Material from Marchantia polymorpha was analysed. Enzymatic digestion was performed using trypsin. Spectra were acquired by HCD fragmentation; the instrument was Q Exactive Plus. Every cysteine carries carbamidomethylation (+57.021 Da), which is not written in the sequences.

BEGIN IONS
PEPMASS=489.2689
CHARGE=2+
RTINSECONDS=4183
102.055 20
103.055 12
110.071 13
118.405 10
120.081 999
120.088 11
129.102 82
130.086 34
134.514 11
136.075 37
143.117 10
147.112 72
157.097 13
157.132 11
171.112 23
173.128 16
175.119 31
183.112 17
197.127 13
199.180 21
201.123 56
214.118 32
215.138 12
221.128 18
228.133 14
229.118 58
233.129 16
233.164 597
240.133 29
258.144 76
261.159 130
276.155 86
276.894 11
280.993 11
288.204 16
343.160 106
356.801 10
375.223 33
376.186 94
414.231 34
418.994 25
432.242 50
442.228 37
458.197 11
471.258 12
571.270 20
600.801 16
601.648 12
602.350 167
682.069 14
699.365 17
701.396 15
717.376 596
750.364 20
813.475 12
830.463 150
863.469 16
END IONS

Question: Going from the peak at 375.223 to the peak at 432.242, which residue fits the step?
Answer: Observed 57.019, residue mass 57.021, matched to glycine (G).

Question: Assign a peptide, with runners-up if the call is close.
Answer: {"FLDLGGVEK": 0.99}

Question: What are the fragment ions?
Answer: 147.112: y1, 276.155: y2, 375.223: y3, 432.242: y4, 602.350: y6, 717.376: y7, 830.463: y8, 261.159: b2, 376.186: b3, 129.102: y1-H2O, 130.086: y1-NH3, 258.144: y2-H2O, 414.231: y4-H2O, 699.365: y7-H2O, 471.258: b4-H2O, 233.164: a2, 143.117: int(LG-CO), 157.097: int(GV), 171.112: int(LG), 201.123: int(LD-CO), 214.118: int(GGV), 228.133: int(LGG), 229.118: int(LD), 343.160: int(DLGG), 102.055: E immonium, 120.081: F immonium

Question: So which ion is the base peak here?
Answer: The peak at m/z 120.081 is the ion F immonium, which here means the immonium ion of phenylalanine.